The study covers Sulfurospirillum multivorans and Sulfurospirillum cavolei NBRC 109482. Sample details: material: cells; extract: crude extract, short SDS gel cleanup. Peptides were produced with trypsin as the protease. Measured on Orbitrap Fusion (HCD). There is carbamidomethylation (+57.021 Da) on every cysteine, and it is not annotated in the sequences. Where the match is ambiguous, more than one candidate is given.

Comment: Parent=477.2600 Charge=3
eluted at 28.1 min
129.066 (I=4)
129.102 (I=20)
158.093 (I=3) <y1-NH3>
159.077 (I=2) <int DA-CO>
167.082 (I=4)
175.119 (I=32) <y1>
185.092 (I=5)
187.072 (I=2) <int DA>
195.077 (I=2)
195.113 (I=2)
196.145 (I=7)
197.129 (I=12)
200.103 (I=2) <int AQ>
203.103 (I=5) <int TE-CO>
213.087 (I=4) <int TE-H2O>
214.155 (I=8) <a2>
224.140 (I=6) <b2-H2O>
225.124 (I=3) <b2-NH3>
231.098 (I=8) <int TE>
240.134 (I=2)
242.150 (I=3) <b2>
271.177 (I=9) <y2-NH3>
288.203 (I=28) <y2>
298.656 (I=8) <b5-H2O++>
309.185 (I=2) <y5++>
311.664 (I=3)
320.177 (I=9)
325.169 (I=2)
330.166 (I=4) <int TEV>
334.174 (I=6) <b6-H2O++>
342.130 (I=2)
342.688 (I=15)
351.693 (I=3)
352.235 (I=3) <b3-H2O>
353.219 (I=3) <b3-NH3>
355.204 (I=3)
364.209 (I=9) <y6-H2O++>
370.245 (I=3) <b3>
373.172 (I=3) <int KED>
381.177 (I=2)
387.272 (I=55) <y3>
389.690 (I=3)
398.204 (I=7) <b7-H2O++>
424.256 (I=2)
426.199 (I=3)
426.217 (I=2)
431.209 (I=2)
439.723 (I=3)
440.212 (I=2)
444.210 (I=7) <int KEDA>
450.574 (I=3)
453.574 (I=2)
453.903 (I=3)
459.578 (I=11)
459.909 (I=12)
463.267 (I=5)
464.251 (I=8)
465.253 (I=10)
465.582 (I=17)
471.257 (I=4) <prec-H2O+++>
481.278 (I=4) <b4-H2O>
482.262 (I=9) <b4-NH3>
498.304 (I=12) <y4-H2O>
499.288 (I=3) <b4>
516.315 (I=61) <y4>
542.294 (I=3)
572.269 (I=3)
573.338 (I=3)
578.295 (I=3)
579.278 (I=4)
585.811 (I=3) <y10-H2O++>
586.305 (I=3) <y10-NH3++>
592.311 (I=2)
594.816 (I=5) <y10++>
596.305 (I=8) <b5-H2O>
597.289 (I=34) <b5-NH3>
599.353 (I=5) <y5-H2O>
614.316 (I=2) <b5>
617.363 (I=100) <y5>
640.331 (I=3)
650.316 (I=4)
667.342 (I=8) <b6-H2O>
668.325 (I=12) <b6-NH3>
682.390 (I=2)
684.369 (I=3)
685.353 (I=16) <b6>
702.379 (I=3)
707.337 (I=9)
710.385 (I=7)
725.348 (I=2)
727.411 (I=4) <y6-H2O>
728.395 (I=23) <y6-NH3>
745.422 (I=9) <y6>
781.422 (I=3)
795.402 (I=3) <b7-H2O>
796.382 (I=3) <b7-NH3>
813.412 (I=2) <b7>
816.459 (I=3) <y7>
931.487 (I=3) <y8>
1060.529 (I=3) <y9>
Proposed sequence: QLKEDAQTEVLR, probability 0.99
Modified residues: none
Elemental formula: C60H104N18O22
Theoretical neutral mass: 1428.7573 Da
Mass error: +0.6 ppm
Bonds covered: 10 of 11
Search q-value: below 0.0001
Protein match: Trigger factor (tig, A0AA86APX4)
Position in protein: 61-72
Organism: Sulfurospirillum multivorans
Measured neutral mass: 1428.758 Da